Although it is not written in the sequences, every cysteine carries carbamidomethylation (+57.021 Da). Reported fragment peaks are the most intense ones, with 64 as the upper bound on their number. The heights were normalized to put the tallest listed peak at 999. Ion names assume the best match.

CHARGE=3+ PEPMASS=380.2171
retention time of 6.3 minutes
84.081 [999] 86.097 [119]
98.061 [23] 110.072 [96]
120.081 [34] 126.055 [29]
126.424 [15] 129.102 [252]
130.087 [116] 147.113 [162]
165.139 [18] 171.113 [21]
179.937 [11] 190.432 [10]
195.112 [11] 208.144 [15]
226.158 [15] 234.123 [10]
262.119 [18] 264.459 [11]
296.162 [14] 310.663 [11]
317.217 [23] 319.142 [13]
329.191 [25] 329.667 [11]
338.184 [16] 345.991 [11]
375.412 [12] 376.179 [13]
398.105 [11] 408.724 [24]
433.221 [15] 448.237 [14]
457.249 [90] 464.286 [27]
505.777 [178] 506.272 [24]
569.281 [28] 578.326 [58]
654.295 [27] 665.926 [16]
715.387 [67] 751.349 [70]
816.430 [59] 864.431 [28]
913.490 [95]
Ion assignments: 147.113 = y(1) +K, 317.217 = y(3) +GI, 464.286 = y(4) +F, 578.326 = y(5) +N, 715.387 = y(6) +H, 816.430 = y(7) +T, 408.724 = y(7)^2, 913.490 = y(8) +P, 457.249 = y(8)^2, 505.777 = y(9)^2 +P, 226.158 = b(2) +KP, 338.184 = b(6)^2, 129.102 = y(1)-H2O, 130.087 = y(1)-NH3, 448.237 = y(8)-H2O^2, 208.144 = b(2)-H2O, 329.667 = b(6)-NH3^2, 171.113 = int(GI), 195.112 = int(PP), 234.123 = int(NF-CO), 262.119 = int(NF), 296.162 = int(PPT), 319.142 = int(NFG), 433.221 = int(PPTH), 654.295 = int(PTHNFG), 84.081 = Imm-K-NH3, 86.097 = Imm-L/I, 110.072 = Imm-H, 120.081 = Imm-F
Best candidate: KPPTHNFGIK [firm]
Modified residues: none
Formula: C53H83N15O13
Calculated monoisotopic mass: 1137.6295 Da
Error: -0.0 ppm
Explained intensity: 88%
Bonds covered: 8 of 9
Protein's organism: Sordaria macrospora
Order not shown by the fragments: G8-I9

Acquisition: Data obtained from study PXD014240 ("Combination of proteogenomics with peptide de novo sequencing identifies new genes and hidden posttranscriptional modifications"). The sample was taken from Sordaria macrospora. Proteolytic enzyme: trypsin.